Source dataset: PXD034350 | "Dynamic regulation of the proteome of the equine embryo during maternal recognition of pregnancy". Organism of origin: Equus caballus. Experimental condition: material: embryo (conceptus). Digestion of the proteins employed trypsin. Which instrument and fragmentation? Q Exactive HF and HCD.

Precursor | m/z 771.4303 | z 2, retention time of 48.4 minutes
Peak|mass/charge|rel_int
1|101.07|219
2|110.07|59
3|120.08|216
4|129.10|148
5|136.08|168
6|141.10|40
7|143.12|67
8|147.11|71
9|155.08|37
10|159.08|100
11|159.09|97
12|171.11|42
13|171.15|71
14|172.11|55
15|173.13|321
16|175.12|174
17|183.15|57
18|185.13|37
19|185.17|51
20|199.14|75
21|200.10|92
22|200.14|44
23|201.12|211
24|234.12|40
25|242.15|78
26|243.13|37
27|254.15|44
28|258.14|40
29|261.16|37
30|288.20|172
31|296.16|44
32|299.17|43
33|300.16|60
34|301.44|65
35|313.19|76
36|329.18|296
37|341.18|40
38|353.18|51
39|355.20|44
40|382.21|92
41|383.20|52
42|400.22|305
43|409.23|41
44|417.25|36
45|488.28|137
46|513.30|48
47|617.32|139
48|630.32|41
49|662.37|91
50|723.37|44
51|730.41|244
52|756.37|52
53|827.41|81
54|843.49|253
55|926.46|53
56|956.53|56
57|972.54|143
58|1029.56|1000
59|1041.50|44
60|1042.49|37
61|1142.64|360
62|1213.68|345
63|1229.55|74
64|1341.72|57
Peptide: SLQALGEIIEAELR (confidence 99%)
Modified residues: none; Molecular formula: C67H116N18O23; Bond coverage: 12 of 13; Protein: Phenylalanine--tRNA ligase alpha subunit (FARSA, A0A9L0TTT1); Protein positions: 71-84; Measured neutral mass: 1540.846 Da; Residues whose order the peaks leave open: S1-L2
Explained peaks:
mz,ion
101.07,immonium Q
143.12,internal LG-CO
171.11,internal LG
172.11,internal QA-CO
173.13,a2
175.12,y1
185.13,internal AL
200.10,internal QA
201.12,b2
242.15,internal LQ
243.13,internal EI
288.20,y2
300.16,internal LGE
313.19,internal LQA
329.18,b3
382.21,b4-H2O
383.20,b4-NH3
400.22,b4
417.25,y3
488.28,y4
513.30,b5
617.32,y5
662.37,y12-H2O^2
730.41,y6
843.49,y7
972.54,y8
1029.56,y9
1142.64,y10
1213.68,y11